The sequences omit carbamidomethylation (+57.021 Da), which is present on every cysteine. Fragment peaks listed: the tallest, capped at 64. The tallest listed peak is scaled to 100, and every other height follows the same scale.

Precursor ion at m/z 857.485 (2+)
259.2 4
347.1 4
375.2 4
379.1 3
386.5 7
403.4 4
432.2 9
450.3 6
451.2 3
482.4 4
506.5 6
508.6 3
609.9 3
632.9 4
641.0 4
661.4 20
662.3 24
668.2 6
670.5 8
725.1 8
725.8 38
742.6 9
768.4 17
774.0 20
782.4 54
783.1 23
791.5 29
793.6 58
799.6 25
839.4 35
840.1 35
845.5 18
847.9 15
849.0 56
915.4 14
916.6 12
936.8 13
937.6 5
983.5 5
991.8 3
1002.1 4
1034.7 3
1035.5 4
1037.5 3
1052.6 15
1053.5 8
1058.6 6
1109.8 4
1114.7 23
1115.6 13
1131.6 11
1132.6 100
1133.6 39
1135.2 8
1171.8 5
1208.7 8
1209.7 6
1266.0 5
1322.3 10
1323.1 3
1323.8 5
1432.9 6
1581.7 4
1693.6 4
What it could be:
1. GATYGK[Label:2H(4)]PVHHGVNQLK[Label:2H(4)] (prob. 99%)
PTMs: a SILAC label on K6 and a SILAC label on K16
Monoisotopic mass: 1712.9562 Da
Protein: Large ribosomal subunit protein eL15 (RPL15, P61313)
Species: Homo sapiens
Neutral mass: 1712.955 Da
Stretches of unproven order: G1-A2, T3-G5, P7-V8, N13-Q14, L15-K16
Ions assigned: b5-H2O = 432.2, b5 = 450.3, y4 = 506.5, y11²⁺ = 632.9, b7-H2O or y12²⁺ = 661.4, b7-NH3 or y6 = 662.3, b14²⁺ = 725.8, b15²⁺ or y7-NH3 = 782.4, y14²⁺ = 793.6, y7 = 799.6, precursor-H2O²⁺ = 849.0, b9 = 915.4, y8 = 936.8, y8 isotope = 937.6, b10-H2O = 1034.7, b10 = 1052.6, b10 isotope = 1053.5, b11 = 1109.8, y10-H2O = 1114.7, y10-H2O isotope = 1115.6, y10 = 1132.6, y10 isotope = 1133.6, b12 = 1208.7, b12 isotope = 1209.7, b14-H2O = 1432.9

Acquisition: Derived from Homo sapiens. The digestion used trypsin. Acquired on LTQ Orbitrap Elite. Low-resolution MS/MS; allow 0.5 m/z on fragment masses.